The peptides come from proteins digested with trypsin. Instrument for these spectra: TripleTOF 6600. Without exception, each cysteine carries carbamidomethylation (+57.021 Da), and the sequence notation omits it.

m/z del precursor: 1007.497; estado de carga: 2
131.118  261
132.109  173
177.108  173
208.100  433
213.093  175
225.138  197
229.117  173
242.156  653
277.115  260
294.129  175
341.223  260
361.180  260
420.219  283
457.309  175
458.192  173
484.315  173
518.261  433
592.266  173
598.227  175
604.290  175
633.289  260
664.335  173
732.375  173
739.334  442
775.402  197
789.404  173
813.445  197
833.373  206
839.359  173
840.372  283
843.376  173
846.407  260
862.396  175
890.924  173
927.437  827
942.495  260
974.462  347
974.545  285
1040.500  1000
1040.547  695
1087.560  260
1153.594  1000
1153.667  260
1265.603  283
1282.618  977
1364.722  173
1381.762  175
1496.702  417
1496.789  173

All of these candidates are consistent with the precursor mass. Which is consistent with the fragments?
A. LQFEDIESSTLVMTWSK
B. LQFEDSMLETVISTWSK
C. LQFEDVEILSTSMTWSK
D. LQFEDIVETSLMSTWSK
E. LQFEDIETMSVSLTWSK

LQFEDVEILSTSMTWSK, listed as C. Matched b and y ion counts: 4 for A, 4 for B, 10 for C, 6 for D and 4 for E.

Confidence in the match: near certain
Ions assigned: 420.219 is y(3); 739.334 is y(6); 840.372 is y(7); 927.437 is y(8); 1040.500 is y(9); 1153.594 is y(10); 1282.618 is y(11); 1496.702 is y(13); 518.261 is b(4); 633.289 is b(5); 974.462 is b(8); 1087.560 is b(9); 1265.603 is y(11)-17; 843.376 is b(7)-18; 229.117 is int. VE; 277.115 is int. FE